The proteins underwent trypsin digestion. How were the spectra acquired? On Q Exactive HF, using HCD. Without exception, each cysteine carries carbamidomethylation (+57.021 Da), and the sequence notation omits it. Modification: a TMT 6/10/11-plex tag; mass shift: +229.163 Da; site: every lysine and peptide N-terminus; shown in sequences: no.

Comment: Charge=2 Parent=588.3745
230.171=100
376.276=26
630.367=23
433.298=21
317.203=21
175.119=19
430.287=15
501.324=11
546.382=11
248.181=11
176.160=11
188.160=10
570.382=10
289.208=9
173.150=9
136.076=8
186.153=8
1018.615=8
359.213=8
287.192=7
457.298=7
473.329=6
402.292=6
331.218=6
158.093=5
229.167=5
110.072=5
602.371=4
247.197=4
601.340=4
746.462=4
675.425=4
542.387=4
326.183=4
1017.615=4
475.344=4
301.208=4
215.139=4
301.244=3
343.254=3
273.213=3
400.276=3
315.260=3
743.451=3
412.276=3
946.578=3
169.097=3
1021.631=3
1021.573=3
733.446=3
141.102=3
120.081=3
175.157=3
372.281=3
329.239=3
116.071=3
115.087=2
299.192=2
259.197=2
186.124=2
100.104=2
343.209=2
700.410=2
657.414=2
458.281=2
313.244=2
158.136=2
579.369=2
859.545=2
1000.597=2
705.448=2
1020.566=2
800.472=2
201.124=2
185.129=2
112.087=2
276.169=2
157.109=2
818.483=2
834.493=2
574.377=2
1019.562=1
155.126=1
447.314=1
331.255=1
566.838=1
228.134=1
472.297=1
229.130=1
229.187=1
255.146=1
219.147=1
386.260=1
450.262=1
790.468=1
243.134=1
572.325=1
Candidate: SLAEIGK [fair, 65%]; else SIAELGK [speculative, 30%]
These differ only by I and L, which have the same mass.
Neutral mass: 1174.734 Da
Annotation (top candidate): 376.276 [y1], 433.298 [y2], 546.382 [y3], 675.425 [y4], 746.462 [y5], 859.545 [y6], 317.203 [b1], 430.287 [b2], 501.324 [b3], 630.367 [b4], 743.451 [b5], 800.472 [b6], 657.414 [y4-H2O], 412.276 [b2-H2O], 289.208 [a1], 402.292 [a2], 473.329 [a3], 602.371 [a4], 579.369 [parent-H2O++], 230.171 [tag ion]